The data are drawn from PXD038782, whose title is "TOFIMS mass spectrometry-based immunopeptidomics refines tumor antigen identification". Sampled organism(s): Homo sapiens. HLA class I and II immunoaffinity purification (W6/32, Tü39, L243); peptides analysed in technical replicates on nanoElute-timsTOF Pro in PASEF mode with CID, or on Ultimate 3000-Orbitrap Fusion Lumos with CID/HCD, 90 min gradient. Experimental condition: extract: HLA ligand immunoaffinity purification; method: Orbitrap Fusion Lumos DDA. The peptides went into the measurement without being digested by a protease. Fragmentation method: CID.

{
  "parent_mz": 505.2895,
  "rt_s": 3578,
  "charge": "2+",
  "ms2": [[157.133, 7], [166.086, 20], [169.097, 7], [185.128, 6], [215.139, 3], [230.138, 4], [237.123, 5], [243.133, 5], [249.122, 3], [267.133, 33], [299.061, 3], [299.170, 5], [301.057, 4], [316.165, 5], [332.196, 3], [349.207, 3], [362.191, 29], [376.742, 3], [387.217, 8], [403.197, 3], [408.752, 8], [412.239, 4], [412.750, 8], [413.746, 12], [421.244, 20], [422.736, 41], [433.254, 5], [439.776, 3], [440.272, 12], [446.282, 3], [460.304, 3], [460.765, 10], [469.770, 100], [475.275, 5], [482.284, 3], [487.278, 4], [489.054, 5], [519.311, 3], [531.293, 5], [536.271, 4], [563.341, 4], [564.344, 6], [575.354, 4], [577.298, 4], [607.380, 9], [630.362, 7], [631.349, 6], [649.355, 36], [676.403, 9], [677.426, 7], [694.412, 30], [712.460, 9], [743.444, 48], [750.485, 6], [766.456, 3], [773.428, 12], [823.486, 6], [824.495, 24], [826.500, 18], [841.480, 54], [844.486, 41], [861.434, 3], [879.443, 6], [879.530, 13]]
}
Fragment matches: {"y1 +F": 166.086, "y2 +T": 267.133, "y5 +KVL": 607.380, "y6 +S": 694.412, "y7 +F": 841.480, "y7++": 421.244, "y8++ +P": 469.770, "b2 +AP": 169.097, "b3 +F": 316.165, "b4 +S": 403.197, "b5 +K": 531.293, "b6 +V": 630.362, "b7 +L": 743.444, "b8 +T": 844.486, "y2-H2O": 249.122, "y6-H2O": 676.403, "y7-H2O++": 412.239, "y8-H2O++": 460.765, "b8-H2O++": 413.746, "LT internal": 215.139}
ID: APFSKVLTF (confidence 60%); alternatively APFSKVITF (confidence 35%)
The I/L forms fit the peaks equally well.
Precursor neutral mass: 1008.564 Da
Probably mixed in: ALFLTLTTK/2 at m/z 504.31, with b2 185.128, b3 332.196, y3 349.207, y5 563.341, y7 823.486